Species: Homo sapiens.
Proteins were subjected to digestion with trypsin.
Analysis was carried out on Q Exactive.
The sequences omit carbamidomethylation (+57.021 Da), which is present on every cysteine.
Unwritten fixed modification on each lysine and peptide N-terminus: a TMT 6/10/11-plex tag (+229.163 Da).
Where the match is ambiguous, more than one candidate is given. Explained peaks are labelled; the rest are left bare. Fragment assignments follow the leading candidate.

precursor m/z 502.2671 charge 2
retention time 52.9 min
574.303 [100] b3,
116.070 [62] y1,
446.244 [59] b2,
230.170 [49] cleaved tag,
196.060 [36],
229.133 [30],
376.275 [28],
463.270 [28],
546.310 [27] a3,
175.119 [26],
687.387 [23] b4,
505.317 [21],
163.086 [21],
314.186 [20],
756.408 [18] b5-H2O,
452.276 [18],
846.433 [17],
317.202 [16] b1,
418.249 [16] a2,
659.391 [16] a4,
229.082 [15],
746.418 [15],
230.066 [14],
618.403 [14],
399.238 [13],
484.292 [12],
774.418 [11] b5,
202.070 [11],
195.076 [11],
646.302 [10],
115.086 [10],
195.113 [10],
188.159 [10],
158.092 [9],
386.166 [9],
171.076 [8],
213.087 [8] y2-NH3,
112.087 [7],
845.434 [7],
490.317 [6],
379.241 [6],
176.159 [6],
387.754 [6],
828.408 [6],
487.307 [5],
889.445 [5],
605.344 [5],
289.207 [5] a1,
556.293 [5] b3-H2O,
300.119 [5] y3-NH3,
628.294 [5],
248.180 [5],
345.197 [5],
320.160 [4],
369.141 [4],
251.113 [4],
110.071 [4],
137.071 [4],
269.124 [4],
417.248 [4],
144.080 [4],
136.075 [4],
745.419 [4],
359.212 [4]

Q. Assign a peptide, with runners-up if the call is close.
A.
1. SEQLSNP | 99%

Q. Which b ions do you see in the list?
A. b1, b2, b3, b4 and b5.

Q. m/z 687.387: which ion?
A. Identity of m/z 687.387: b4 - the first 4 residues (SEQL), charge 1+.

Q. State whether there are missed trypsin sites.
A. It has none.

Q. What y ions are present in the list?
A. y1.